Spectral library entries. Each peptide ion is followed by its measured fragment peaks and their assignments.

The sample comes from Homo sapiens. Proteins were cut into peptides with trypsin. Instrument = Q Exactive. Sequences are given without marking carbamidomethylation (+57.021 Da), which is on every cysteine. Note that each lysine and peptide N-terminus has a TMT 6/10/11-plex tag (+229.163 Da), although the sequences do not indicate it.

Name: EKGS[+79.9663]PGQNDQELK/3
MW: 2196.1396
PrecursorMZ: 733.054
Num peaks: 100
110.071 21
157.132 4
158.136 6
159.133 5
167.081 4
175.119 8
175.156 6
176.159 14
188.159 13
219.145 3
224.102 3
229.166 3
230.170 100 whole tag
244.092 3 int DQ
248.180 28
283.140 3 int PGQ
301.207 3
308.196 3
313.242 3
331.217 11 a1
344.741 8
358.134 3 int QND
358.738 5 b2++
359.212 14 b1
370.229 6
373.251 9
376.275 51 y1
387.248 10 b3++
407.762 5
408.770 6
412.754 3
415.287 3 int KG
416.767 8
421.759 57 b4-H3PO4++
430.765 19
448.290 3
455.224 3
456.288 8
470.286 6 b5-H3PO4++
484.306 3
489.359 36 y2
498.797 7 b6-H3PO4++
507.310 6
507.806 7
512.208 4 int PGQND
516.315 4
548.828 10
557.834 5
558.339 6
562.826 8 b7-H3PO4++
571.832 4
600.392 7 y3-H2O
615.364 3
616.363 3
618.401 20 y3
619.847 6 b8-H3PO4++
628.853 3
657.330 3
668.850 3
677.360 16 b9-H3PO4++
684.384 6
685.385 15
685.871 3
686.375 14
686.867 5
688.475 3 a2
694.720 4
700.393 4 precursor-H3PO4+++
700.726 7 precursor-H3PO4+++ isotope
703.394 3
706.731 5
716.468 8 b2
727.888 3
728.448 4 y4-H2O
729.432 15 y4-NH3
741.385 4 b10-H3PO4++
746.459 22 y4
773.489 5 b3
782.434 3
797.398 3
805.911 3 b11-H3PO4++
806.409 4 b11-H3PO4++ isotope
832.528 4
842.511 15 b4-H3PO4
860.523 4
861.481 8 y5
871.462 4
962.513 4
963.013 6
968.513 6
971.017 3
971.523 8
972.022 12
975.528 9 y6
980.528 6
996.580 3 b6-H3PO4
1081.550 3
1196.586 5
1197.585 5
1257.660 8 y9
P(correct): 99%

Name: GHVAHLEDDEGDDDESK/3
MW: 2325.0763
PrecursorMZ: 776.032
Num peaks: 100
110.071 100 imm(H)
111.068 2
155.125 2
156.122 2
158.092 1
173.149 4
175.119 6
175.156 3
181.108 10 int AH-CO
186.152 4
188.159 2
192.076 3
203.066 2 int DD-CO
209.103 6 int AH
210.025 2
215.138 3 int LE-CO
222.156 2
223.155 6 y2-H2O++
227.066 1 int ED-H2O
229.166 2
230.170 52 whole tag
231.061 3 int DD
237.098 2
243.133 3 int LE
245.076 2 int ED
251.149 7 int HL
259.197 2 a1
262.162 6 b3++
273.212 2
287.191 12 b1
289.206 2
297.681 4 b4++
301.207 2
301.243 2
308.171 2 int HVA
313.243 2
317.201 2
322.187 3 int AHL
342.093 2 int EDD-H2O
343.208 2
343.254 2
344.216 4
345.196 3
352.213 37
359.212 3
360.104 2 int EDD
362.181 3
366.210 22 b5++
376.275 19 y1
380.261 2
396.255 13 a2
401.214 7
408.755 4
422.752 4 b6++
424.250 50 b2
441.278 2
442.321 1
458.279 1
463.307 20 y2
473.328 3
474.330 3
487.275 4 b7++
495.219 2 int HLED
495.322 19 a3
522.336 2
523.318 47 b3
540.343 2
544.790 4 b8++
550.367 2
557.349 3
566.360 9 a4
574.338 5 y3-H2O
592.349 15 y3
594.355 82 b4
597.295 3
597.799 3
602.299 3 b9++
610.245 2
644.380 2
648.304 4
703.419 8 a5
707.376 12 y4
731.414 10 b5
744.388 3
746.414 2
767.417 3
767.911 8
822.402 7 y5
903.543 1
937.429 2 y6
973.540 2 b7
994.450 8 y7
1105.486 3 y8-H2O
1123.493 3 y8
1151.400 2
1353.552 2 y10
1378.694 2
1394.720 2
1395.720 4
1396.723 4
P(correct): 99%

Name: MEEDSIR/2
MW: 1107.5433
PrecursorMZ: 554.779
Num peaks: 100
110.071 6
112.087 14 imm(R-NH3)
113.070 4
115.086 9
116.070 20
120.080 3
132.069 3
136.076 23
156.113 6
157.108 5 y1-H2O
158.092 31 y1-NH3
158.136 2
167.081 3
170.081 13
171.076 3
173.128 22
175.119 100 y1
175.156 4
176.159 8
181.060 3
183.112 3
185.092 3
188.159 14
190.053 4
197.055 4
198.076 29
201.123 7
202.118 3
210.025 4
211.009 3
213.086 4
217.082 5
227.066 2
230.170 75 whole tag
241.082 9
245.076 6
245.124 4
248.180 4
259.092 3
261.090 4
261.972 8
262.151 2
271.176 7 y2-NH3
273.211 5
288.202 4 y2
290.146 4
293.112 2
322.187 3
333.215 10 a1
342.176 6
345.197 8
356.108 6 int EED-H2O
357.224 6 y3-H2O
358.208 3 y3-NH3
359.206 3
361.210 16 b1
374.119 3 int EED
375.234 48 y3
376.275 20
388.239 3
443.140 3
447.312 4
460.223 24
462.255 5 a2
463.308 3
472.308 3
486.268 3
490.254 22 b2
504.277 7
505.318 3
530.314 4
548.360 3
550.339 3
591.298 6 a3
601.294 4
604.295 4
619.297 19 b3
636.276 3
648.161 10
649.166 12
662.334 5
692.334 3
721.187 3
722.191 5
730.335 3 y6-H2O
734.321 63 b4
748.347 6 y6
749.181 5
750.186 9
764.191 5
793.358 12 a5
803.341 9 b5-H2O
821.353 25 b5
879.387 4
906.446 4
933.397 9
934.397 10
950.258 4
950.423 14
951.423 25
P(correct): 99%